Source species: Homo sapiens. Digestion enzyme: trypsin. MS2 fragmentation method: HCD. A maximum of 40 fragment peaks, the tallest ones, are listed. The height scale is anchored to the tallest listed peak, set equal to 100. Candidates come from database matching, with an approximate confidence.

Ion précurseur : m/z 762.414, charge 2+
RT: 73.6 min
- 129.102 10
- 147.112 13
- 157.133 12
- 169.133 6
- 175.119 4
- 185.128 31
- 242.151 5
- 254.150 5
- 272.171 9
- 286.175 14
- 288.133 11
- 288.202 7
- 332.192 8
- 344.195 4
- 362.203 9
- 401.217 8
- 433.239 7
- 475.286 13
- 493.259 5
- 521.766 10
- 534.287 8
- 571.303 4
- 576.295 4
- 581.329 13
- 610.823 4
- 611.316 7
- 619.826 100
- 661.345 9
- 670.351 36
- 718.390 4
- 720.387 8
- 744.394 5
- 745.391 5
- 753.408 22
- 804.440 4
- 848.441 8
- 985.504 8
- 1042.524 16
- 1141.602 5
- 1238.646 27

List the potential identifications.
- ALTPVGHQSVTTGQK (prob. 0.99)

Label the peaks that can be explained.
129.102 (y1-H2O) | 147.112 (y1) | 157.133 (a2) | 185.128 (b2) | 254.150 (int PVG) | 286.175 (b3) | 332.192 (y3) | 433.239 (y4) | 493.259 (y9++) | 521.766 (y10++) | 534.287 (y5) | 571.303 (y11++) | 610.823 (y12-H2O++) | 611.316 (y12-NH3++) | 619.826 (y12++) | 661.345 (y13-H2O++) | 670.351 (y13++) | 720.387 (y7) | 753.408 (precursor-H2O++) | 804.440 (b8) | 848.441 (y8) | 985.504 (y9) | 1042.524 (y10) | 1141.602 (y11) | 1238.646 (y12)

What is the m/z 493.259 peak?
What appears at m/z 493.259 is y9++, namely the last 9 residues (HQSVTTGQK), charge 2+.